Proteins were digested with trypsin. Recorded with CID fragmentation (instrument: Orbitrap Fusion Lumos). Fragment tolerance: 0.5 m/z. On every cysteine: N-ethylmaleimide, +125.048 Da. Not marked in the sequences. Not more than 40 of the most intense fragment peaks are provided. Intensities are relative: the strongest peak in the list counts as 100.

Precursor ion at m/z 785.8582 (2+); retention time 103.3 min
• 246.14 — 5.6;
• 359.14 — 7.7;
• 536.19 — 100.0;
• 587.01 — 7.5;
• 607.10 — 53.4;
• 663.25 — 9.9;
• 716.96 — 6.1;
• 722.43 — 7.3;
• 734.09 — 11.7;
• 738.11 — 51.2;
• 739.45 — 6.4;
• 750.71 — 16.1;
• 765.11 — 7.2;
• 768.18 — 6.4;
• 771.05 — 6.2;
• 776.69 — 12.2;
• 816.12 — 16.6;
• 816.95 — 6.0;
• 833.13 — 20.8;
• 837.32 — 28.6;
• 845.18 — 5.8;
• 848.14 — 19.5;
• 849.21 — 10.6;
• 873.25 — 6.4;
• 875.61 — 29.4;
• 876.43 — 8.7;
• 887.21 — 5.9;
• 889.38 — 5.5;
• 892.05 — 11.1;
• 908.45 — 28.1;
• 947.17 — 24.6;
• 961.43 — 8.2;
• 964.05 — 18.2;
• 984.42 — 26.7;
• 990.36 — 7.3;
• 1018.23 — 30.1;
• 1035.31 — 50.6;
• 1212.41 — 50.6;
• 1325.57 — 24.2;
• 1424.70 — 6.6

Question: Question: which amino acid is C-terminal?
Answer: It is lysine (K).

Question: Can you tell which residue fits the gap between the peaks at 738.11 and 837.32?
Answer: Difference 99.21, in line with valine (V) (residue mass 99.07).

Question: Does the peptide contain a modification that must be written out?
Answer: Nope.

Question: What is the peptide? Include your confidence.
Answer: MNICFVMAPEYK
P(correct): 99%

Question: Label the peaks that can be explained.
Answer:
536.19  y4
607.10  y5
738.11  y6
1035.31  b8
1212.41  y9
1018.23  b8-NH3
837.32  y7
984.42  y8
947.17  b7-NH3
1325.57  y10
833.13  b6
964.05  b7
816.12  b6-NH3
776.69  precursor-H2O++
734.09  b5
663.25  y10++
359.14  b3
587.01  b4
1424.70  b11
716.96  b5-NH3
816.95  b6-NH3 13C
246.14  b2